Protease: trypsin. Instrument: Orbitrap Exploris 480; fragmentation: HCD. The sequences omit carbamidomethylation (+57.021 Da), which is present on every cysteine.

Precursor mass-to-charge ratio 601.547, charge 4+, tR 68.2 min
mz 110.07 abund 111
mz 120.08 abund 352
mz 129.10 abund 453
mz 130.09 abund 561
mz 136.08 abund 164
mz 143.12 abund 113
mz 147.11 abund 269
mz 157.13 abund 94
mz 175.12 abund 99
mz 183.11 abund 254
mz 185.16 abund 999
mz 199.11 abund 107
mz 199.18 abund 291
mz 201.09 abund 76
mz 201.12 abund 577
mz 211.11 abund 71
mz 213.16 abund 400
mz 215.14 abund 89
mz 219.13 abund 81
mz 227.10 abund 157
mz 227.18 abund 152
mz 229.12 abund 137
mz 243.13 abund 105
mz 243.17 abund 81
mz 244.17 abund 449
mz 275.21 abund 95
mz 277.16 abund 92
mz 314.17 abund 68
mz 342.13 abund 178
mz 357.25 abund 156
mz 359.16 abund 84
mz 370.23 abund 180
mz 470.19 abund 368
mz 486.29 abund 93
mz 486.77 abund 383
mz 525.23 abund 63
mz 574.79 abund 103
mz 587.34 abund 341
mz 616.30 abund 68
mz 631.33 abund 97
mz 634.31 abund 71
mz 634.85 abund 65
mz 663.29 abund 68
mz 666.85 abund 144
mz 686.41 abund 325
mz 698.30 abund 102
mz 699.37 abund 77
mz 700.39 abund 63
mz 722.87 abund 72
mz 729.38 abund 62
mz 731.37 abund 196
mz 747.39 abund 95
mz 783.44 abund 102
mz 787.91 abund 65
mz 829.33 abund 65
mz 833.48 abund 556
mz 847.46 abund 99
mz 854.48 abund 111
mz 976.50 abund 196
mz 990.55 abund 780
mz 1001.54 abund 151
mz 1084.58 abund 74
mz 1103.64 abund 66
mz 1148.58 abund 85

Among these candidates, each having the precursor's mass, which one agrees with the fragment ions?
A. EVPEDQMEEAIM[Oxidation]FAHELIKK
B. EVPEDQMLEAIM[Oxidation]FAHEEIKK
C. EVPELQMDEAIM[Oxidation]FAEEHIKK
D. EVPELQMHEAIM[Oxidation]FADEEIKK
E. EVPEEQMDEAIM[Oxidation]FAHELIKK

B
Matched fragment ions of the b and y series: 6 for A, 14 for B, 11 for C, 3 for D and 3 for E.

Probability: 99%
Annotated peaks: y1 147.11, y2 275.21, y6 783.44, y7 854.48, y8 1001.54, y9 1148.58, y9++ 574.79, y10++ 631.33, y11++ 666.85, y12++ 731.37, y13++ 787.91, b2 229.12, b6 698.30, b7 829.33, y1-H2O 129.10, y1-NH3 130.09, y9-CH4SO 1084.58, y11-CH4SO++ 634.85, y12-CH4SO++ 699.37, b2-H2O 211.11, a2 201.12, int LEA 314.17, int PED 342.13, int PEDQ 470.19, H immonium 110.07, F immonium 120.08